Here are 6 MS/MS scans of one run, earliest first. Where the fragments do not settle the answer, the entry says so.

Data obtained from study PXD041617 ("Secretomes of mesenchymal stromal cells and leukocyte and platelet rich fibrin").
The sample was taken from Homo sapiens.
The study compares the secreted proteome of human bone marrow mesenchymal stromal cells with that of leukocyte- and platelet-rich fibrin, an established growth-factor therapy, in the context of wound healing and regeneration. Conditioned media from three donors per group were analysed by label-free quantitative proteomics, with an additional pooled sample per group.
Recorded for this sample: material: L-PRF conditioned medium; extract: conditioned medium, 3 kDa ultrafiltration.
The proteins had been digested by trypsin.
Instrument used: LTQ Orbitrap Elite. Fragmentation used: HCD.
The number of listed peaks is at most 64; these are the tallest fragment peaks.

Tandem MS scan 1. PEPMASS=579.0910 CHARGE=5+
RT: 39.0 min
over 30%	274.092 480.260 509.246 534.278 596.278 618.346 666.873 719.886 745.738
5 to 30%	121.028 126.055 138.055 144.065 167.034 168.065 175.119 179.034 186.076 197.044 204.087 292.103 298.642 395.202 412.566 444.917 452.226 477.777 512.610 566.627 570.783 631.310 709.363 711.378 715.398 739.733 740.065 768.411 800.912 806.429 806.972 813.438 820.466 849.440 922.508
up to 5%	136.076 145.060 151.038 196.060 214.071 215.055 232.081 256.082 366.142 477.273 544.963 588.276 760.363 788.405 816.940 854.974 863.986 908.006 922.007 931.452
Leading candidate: KREEAPSLRPAPPPISGGGYR plus O-linked sugar of composition HexNAc1Hex1NeuAc1 (+656.228 Da), site not determined [90%]
Fragment matches: 136.076 [Y immonium] | 138.055 [HexNAc fragment oxonium] | 144.065 [HexNAc fragment oxonium] | 145.060 [int. SG] | 168.065 [HexNAc-2H2O oxonium] | 175.119 [y1] | 186.076 [HexNAc-H2O oxonium] | 204.087 [HexNAc oxonium] | 274.092 [NeuAc-H2O oxonium] | 292.103 [NeuAc oxonium] | 298.642 [y6^2+] | 366.142 [HexHexNAc oxonium] | 395.202 [y3] | 412.566 [b11^3+] | 444.917 [b12^3+] | 452.226 [y4] | 477.273 [b13^3+] | 509.246 [y5] | 596.278 [y6] | 618.346 [b11^2+] | 666.873 [b12^2+] | 709.363 [y7] | 711.378 [b6] | 715.398 [b13^2+] | 745.738 [Y0^3+] | 788.405 [y8-H2O] | 813.438 [Y1^3+] | 820.466 [b15^2+] | 854.974 [b16-H2O^2+] | 863.986 [b16^2+]

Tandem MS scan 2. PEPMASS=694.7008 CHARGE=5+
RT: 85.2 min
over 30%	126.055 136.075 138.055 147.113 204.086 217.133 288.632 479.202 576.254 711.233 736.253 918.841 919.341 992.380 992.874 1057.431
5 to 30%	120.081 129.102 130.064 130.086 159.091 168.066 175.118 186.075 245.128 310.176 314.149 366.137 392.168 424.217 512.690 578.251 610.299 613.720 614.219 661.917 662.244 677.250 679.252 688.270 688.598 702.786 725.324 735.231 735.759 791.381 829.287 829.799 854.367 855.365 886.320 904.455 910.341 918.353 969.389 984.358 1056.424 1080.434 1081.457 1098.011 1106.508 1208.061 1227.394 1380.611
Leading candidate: YRGTAGNALMDGASQLMGEN[Glycan:HexNAc3Hex4]R [90%]
Fragment matches: 136.075 [Y immonium] | 138.055 [HexNAc fragment oxonium] | 168.066 [HexNAc-2H2O oxonium] | 175.118 [y1] | 186.075 [HexNAc-H2O oxonium] | 204.086 [HexNAc oxonium] | 366.137 [HexHexNAc oxonium] | 424.217 [y7^2+] | 791.381 [b8] | 904.455 [b9] | 1106.508 [Y0^2+] | 1208.061 [Y1^2+]

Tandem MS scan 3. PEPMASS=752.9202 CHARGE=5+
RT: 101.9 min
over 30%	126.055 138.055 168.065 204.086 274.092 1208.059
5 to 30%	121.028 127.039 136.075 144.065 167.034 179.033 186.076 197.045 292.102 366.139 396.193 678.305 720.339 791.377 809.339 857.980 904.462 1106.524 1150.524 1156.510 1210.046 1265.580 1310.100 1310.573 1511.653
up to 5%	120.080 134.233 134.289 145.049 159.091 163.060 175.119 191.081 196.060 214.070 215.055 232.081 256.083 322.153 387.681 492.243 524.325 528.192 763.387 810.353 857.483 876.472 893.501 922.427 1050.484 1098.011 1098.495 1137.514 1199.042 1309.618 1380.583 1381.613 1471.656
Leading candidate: no peptide assigned

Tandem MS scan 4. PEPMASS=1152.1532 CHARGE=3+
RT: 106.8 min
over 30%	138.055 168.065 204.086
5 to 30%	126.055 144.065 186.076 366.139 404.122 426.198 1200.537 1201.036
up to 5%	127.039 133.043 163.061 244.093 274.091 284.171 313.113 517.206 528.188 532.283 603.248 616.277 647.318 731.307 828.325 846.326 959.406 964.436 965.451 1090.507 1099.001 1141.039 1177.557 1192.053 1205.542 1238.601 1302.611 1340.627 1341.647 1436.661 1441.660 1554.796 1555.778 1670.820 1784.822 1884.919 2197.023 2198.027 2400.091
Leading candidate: DQC[Carbamidomethyl]IVDDITYNVN[Glycan:HexNAc3Hex4]DTFHK [90%]
Fragment matches: 133.043 [C(cam) immonium] | 138.055 [HexNAc fragment oxonium] | 144.065 [HexNAc fragment oxonium] | 168.065 [HexNAc-2H2O oxonium] | 186.076 [HexNAc-H2O oxonium] | 204.086 [HexNAc oxonium] | 244.093 [b2] | 284.171 [y2] | 366.139 [HexHexNAc oxonium] | 404.122 [b3] | 517.206 [b4] | 528.188 [Hex2HexNAc oxonium] | 532.283 [y4] | 616.277 [b5] | 647.318 [y5] | 731.307 [b6] | 828.325 [b7-H2O] | 846.326 [b7] | 959.406 [b8] | 1099.001 [Y0^2+] | 1200.537 [Y1^2+] | 1201.036 [Y1^2+ isotope] | 1238.601 [y10] | 1436.661 [b12] | 2197.023 [Y0] | 2198.027 [Y0 isotope] | 2400.091 [Y1]

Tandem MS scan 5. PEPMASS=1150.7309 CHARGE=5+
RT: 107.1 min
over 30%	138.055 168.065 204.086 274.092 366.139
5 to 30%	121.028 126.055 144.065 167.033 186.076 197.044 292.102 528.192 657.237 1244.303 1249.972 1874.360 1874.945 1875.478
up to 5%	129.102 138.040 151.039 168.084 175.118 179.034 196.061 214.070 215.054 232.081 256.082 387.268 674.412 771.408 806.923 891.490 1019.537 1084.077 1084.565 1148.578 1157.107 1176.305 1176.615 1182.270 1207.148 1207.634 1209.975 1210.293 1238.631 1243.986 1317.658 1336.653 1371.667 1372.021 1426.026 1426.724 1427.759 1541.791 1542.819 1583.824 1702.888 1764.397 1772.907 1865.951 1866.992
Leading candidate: ESKPLTAQQTTKLDAPTNLQFVN[Glycan:HexNAc4Hex5NeuAc2]ETDSTVLVR [90%]
Fragment matches: 138.055 [HexNAc fragment oxonium] | 144.065 [HexNAc fragment oxonium] | 168.065 [HexNAc-2H2O oxonium] | 175.118 [y1] | 186.076 [HexNAc-H2O oxonium] | 204.086 [HexNAc oxonium] | 274.092 [NeuAc-H2O oxonium] | 292.102 [NeuAc oxonium] | 366.139 [HexHexNAc oxonium] | 387.268 [y3] | 528.192 [Hex2HexNAc oxonium] | 657.237 [HexHexNAcNeuAc oxonium] | 674.412 [y6] | 771.408 [b14^2+] | 806.923 [b15^2+] | 1019.537 [y9] | 1084.565 [b10] | 1148.578 [b21-NH3^2+] | 1157.107 [b21^2+] | 1182.270 [Y0^3+] | 1249.972 [Y1^3+] | 1317.658 [Y2^3+] | 1371.667 [Y3^3+] | 1541.791 [b14] | 1772.907 [Y0^2+]

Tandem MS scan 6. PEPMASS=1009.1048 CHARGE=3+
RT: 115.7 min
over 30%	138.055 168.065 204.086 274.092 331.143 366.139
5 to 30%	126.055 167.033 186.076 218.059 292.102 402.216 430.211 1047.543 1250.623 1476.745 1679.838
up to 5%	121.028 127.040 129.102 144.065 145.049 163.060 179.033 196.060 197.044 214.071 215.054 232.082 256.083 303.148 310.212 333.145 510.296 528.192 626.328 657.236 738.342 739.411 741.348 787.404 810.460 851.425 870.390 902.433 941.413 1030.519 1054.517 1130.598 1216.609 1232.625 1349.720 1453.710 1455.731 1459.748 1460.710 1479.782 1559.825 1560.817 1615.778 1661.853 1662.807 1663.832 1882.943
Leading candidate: C[Carbamidomethyl]GLVPVLAENYN[Glycan:HexNAc3Hex4NeuAc1]K [90%]
Fragment matches: 129.102 [y1-H2O] | 138.055 [HexNAc fragment oxonium] | 144.065 [HexNAc fragment oxonium] | 168.065 [HexNAc-2H2O oxonium] | 186.076 [HexNAc-H2O oxonium] | 204.086 [HexNAc oxonium] | 218.059 [b2] | 274.092 [NeuAc-H2O oxonium] | 292.102 [NeuAc oxonium] | 303.148 [a3] | 310.212 [int. LVP] | 331.143 [b3] | 366.139 [HexHexNAc oxonium] | 402.216 [a4] | 430.211 [b4] | 528.192 [Hex2HexNAc oxonium] | 626.328 [b6] | 657.236 [HexHexNAcNeuAc oxonium] | 738.342 [y6] | 739.411 [b7] | 810.460 [b8] | 851.425 [y7] | 1030.519 [y9-NH3] | 1047.543 [y9] | 1216.609 [b11] | 1476.745 [Y0] | 1679.838 [Y1]